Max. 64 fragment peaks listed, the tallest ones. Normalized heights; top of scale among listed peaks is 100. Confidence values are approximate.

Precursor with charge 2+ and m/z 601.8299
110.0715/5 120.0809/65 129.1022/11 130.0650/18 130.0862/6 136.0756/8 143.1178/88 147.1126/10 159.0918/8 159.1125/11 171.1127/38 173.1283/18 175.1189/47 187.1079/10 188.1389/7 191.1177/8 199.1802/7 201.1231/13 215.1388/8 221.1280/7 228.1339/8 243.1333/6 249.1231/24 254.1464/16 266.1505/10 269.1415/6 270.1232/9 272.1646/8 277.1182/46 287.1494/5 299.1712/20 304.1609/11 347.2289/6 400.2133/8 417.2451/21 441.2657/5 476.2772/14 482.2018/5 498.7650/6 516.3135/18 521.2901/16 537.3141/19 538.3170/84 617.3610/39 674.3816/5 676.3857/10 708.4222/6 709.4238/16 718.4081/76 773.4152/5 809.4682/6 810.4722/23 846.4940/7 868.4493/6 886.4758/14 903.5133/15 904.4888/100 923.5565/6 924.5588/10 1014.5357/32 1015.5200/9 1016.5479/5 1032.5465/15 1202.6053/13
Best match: GLQWTTVIER
Confidence: firm
PTMs: none
Formula: C54H87N15O16
Calculated monoisotopic mass: 1201.6455 Da
Stretches of unproven order: G1-L2
What each peak is: 143.1178 [a(2)+], 159.0918 [W immonium], 171.1127 [b(2)+], 173.1283 [int(TV-CO)], 175.1189 [y(1)+], 201.1231 [int(TV)], 215.1388 [int(IE-CO)], 243.1333 [int(IE)], 299.1712 [b(3)+], 304.1609 [y(2)+], 417.2451 [y(3)+], 516.3135 [y(4)+], 617.3610 [y(5)+], 718.4081 [y(6)+], 886.4758 [y(7)-H2O+], 904.4888 [y(7)+], 1014.5357 [y(8)-H2O+], 1015.5200 [y(8)-NH3+], 1032.5465 [y(8)+]

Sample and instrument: Species listed for the study: Spodoptera frugiperda and Trichoplusia ni. Conditions of this sample: strain: Sf21; material: cells; extract: tryptic peptides, high pH reversed-phase prefractionated; method: MaxQuant Andromeda peak list, HCD FTMS. Protein digestion was performed with trypsin. These are deconvoluted peaks, so an ion of higher charge, the precursor included, can appear at its 1+ m/z.